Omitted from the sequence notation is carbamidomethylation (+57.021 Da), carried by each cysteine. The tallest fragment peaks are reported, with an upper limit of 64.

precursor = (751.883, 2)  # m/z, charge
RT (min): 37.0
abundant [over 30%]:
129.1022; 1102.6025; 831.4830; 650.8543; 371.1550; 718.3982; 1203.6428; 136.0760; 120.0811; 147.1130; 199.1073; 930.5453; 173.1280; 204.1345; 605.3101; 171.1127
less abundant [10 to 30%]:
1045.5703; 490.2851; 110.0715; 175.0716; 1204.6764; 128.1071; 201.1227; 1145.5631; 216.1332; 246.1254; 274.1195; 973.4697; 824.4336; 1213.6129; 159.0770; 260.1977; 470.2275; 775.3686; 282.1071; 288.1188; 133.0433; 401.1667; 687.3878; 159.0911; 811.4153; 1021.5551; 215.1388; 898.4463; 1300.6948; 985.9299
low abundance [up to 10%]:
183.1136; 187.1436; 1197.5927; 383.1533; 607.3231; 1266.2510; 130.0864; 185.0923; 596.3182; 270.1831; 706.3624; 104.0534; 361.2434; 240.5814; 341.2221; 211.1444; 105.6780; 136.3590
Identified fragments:
147.1130	y1 +K
260.1977	y2 +L
361.2434	y3 +T
490.2851	y4 +E
605.3101	y5 +D
718.3982	y6 +L
831.4830	y7 +L
930.5453	y8 +V
1045.5703	y9 +D
1102.6025	y10 +G
1203.6428	y11 +T
1300.6948	y12 +P
650.8543	y12^2+
401.1667	b4
898.4463	b9
129.1022	y1-H2O
130.0864	y1-NH3
282.1071	b3-H2O
383.1533	b4-H2O
175.0716	a2
159.0770	int(TG)
171.1127	int(PT-CO)
185.0923	int(SP)
187.1436	int(TL-CO)
199.1073	int(PT)
215.1388	int(TL)
371.1550	int(PTGD)
Candidates, best first: {"DSPTGDVLLDETLK": "confident, 99%"}
Molecular formula: C64H107N15O26
Calculated mass: 1501.7512 Da
Residues whose order the peaks leave open: D1-S2

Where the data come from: Origin (species): Homo sapiens. How were the ions fragmented? By HCD.